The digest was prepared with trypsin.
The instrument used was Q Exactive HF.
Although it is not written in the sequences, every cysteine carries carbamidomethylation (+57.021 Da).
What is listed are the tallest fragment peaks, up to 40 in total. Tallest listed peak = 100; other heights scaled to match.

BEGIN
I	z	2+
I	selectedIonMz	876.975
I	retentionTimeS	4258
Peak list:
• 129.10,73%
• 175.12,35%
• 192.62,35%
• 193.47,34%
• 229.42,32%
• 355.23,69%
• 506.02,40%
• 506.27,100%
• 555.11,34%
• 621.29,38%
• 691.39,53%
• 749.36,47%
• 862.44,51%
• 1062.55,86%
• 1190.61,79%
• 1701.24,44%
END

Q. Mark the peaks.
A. {"175.12": "y1 +R", "506.27": "y4 +FPS", "621.29": "y5 +D", "749.36": "y6 +Q", "862.44": "y7 +L", "1062.55": "y9 +TV", "1190.61": "y10 +Q", "355.23": "b3 +LIQ", "691.39": "b6 +AHQ"}

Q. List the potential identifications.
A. {"LIQAHQTVLQDFPSR": "high, 99%"}

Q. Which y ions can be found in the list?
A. y1, y4, y5, y6, y7, y9 and y10.

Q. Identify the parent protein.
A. DUF86 domain-containing protein (BATR1942_13975, A0ABM5M0P5), residues 114 to 128.

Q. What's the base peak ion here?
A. That peak, m/z 506.27, is y4: the last 4 residues (FPSR), charge 1+.

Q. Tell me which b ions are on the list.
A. b3 and b6.